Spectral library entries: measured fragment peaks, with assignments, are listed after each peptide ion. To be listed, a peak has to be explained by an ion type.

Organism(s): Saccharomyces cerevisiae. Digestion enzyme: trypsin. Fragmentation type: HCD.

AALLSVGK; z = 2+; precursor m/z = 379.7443
```text
{115.087, 100%} (a2)
{129.103, 76%} (y1-H2O)
{130.087, 26%} (y1-NH3)
{143.082, 63%} (b2)
{147.113, 52%} (y1)
{157.135, 26%} (int AL-CO)
{173.129, 15%} (int LS-CO)
{185.130, 18%} (int AL)
{186.125, 17%} (y2-H2O)
{187.109, 9%} (y2-NH3)
{199.182, 24%} (int LL-CO)
{201.124, 52%} (int LS)
{204.136, 75%} (y2)
{227.178, 9%} (int LL)
{256.168, 17%} (b3)
{296.199, 16%} (int LLS-H2O)
{303.204, 31%} (y3)
{314.210, 12%} (int LLS)
{390.235, 90%} (y4)
{503.321, 78%} (y5)
{616.404, 63%} (y6)
{687.443, 24%} (y7)
```
Confidence: confident

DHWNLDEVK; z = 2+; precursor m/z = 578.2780
```text
{102.055, 8%} (E immonium)
{110.072, 23%} (H immonium)
{129.103, 36%} (y1-H2O)
{130.087, 22%} (y1-NH3)
{147.114, 38%} (y1)
{159.093, 7%} (W immonium)
{225.099, 23%} (a2)
{235.084, 9%} (b2-H2O)
{246.183, 21%} (y2)
{253.095, 100%} (b2)
{357.215, 6%} (y3-H2O)
{358.163, 4%} (int LDE)
{375.227, 9%} (y3)
{439.174, 18%} (b3)
{490.256, 9%} (y4)
{520.765, 9%} (y8(2+))
{553.218, 14%} (b4)
{569.768, 11%} (p-NH3(2+))
{603.339, 5%} (y5)
{666.306, 13%} (b5)
{717.381, 19%} (y6)
{763.320, 5%} (b6-H2O)
{781.331, 15%} (b6)
{892.362, 4%} (b7-H2O)
{903.461, 47%} (y7)
{910.376, 19%} (b7)
```
Confidence: confident

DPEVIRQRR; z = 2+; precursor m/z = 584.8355
```text
{101.071, 10%} (Q immonium)
{102.056, 11%} (E immonium)
{175.120, 30%} (y1)
{185.093, 32%} (a2)
{213.088, 100%} (b2)
{441.202, 20%} (b4)
{526.288, 4%} (a5)
{554.287, 6%} (b5)
{728.468, 29%} (y5)
{956.575, 14%} (y7)
```
Confidence: fairly confident

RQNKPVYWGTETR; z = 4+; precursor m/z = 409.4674
```text
{102.055, 74%} (E immonium)
{112.087, 7%} (R-NH3 immonium)
{136.076, 100%} (Y immonium)
{157.109, 12%} (y1-H2O)
{159.093, 25%} (W immonium)
{175.120, 7%} (y1)
{276.168, 13%} (y2)
{399.210, 6%} (b3)
{405.212, 12%} (y3)
{506.257, 7%} (y4)
{527.309, 8%} (b4)
{545.270, 13%} (y5-H2O)
{731.358, 7%} (y6-H2O)
{894.414, 6%} (y7-H2O)
```
Confidence: confident